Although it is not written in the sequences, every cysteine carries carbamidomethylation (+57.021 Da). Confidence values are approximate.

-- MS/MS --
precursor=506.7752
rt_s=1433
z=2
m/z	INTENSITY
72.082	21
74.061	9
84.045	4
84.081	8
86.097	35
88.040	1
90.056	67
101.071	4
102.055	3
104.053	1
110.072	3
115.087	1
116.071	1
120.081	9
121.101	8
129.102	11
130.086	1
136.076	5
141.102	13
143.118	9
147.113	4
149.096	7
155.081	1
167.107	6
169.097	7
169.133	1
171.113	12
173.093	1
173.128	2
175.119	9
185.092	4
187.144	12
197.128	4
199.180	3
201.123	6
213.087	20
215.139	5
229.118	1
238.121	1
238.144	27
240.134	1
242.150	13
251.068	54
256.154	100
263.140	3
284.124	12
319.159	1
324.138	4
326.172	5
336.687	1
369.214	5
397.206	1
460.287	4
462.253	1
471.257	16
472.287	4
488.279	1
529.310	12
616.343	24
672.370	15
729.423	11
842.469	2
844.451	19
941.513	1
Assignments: 175.119 [y1+ +R], 472.287 [y4+ +PSL], 529.310 [y5+ +G], 616.343 [y6+ +S], 729.423 [y7+ +L], 844.451 [y8+ +D], 941.513 [y9+ +P], 471.257 [y9++], 169.097 [b2+ +AP], 284.124 [b3+ +D], 397.206 [b4+ +L], 256.154 [y5-H2O++], 462.253 [y9-H2O++], 141.102 [a2+], 369.214 [a4+], 155.081 [int(GP)], 173.128 [int(LS-CO)], 185.092 [int(PS)], 201.123 [int(LS)], 213.087 [int(PD)], 229.118 [int(DL)], 326.172 [int(PDL)], 86.097 [imm(L/I)], 88.040 [imm(D)]
Assignment: APDLSGPSLR
Match confidence: confident
Also possible: n/a
Backbone bonds with an ion: 7 of 9
Protein's organism: Myxococcus xanthus
Neutral mass: 1011.536 Da
Order taken from the database: P7-L9

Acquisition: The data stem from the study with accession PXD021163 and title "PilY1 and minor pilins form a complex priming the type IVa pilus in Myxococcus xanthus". Organism(s): Myxococcus xanthus DK 1622. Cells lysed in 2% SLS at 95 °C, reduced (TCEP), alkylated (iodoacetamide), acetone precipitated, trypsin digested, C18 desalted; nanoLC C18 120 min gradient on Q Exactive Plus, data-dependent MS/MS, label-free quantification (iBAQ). Conditions of this sample: strain: DK1622 derivative. Protein digestion was performed with trypsin.